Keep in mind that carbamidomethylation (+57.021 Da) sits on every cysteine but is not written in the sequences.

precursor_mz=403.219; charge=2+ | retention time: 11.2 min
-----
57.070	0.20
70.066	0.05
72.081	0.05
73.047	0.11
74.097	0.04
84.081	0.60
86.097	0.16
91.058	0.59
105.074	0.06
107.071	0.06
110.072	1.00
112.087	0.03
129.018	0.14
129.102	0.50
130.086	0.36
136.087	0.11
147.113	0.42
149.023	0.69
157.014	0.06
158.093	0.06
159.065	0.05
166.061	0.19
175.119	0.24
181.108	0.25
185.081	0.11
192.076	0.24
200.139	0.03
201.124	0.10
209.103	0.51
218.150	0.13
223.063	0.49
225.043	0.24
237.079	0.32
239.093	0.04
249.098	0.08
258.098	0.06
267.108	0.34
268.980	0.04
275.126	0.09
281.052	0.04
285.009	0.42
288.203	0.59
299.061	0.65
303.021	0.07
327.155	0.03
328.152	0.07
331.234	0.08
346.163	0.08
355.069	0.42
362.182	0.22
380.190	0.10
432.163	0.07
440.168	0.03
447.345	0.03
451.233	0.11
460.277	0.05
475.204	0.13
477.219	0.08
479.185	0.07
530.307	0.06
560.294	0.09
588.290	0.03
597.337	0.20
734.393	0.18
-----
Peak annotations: 147.113 -> y1+; 218.150 -> y2+; 331.234 -> y3+; 460.277 -> y4+; 597.337 -> y5+; 734.393 -> y6+; 209.103 -> b2+; 346.163 -> b3+; 475.204 -> b4+; 588.290 -> b5+; 129.102 -> y1-H2O+; 130.086 -> y1-NH3+; 200.139 -> y2-H2O+; 201.124 -> y2-NH3+; 328.152 -> b3-H2O+; 181.108 -> a2+; 560.294 -> a5+; 362.182 -> int. HEL-H2O; 380.190 -> int. HEL; 451.233 -> int. HELA; 84.081 -> immonium K-NH3; 86.097 -> immonium L/I; 110.072 -> immonium H
Top hit: AHHELAK
Probability: 99%
Mods: none | Monoisotopic mass: 804.4242 Da | Bonds covered: 6 of 6

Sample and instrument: Sample origin: Schistosoma mansoni. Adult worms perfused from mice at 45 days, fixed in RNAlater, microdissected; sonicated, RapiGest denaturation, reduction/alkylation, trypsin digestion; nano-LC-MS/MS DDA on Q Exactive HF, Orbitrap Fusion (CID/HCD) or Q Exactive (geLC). Proteins were digested with trypsin.